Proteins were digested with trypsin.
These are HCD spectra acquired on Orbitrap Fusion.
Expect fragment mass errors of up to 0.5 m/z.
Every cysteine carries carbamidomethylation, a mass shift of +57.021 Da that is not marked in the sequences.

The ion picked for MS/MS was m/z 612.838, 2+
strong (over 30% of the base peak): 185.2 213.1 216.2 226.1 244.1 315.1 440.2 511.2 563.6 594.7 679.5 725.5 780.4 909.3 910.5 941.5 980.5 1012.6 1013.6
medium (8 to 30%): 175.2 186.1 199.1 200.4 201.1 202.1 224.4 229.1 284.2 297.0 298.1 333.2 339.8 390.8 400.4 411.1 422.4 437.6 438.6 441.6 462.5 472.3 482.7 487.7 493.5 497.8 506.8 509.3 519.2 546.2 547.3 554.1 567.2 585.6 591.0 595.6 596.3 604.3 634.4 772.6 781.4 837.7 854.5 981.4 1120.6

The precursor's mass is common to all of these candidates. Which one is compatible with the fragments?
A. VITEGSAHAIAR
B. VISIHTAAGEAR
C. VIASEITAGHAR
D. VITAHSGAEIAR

C, VIASEITAGHAR. b and y ions matched: 7 for A, 5 for B, 11 for C and 5 for D.

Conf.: 99%
Interpreted peaks: 175.2 is y1 | 440.2 is y4 | 511.2 is y5 | 725.5 is y7 | 854.5 is y8 | 941.5 is y9 | 1012.6 is y10 | 506.8 is y10^2+ | 563.6 is y11^2+ | 213.1 is b2 | 284.2 is b3 | 229.1 is y2-NH3 | 185.2 is a2 | 472.3 is a5 | 1013.6 is y10 isotope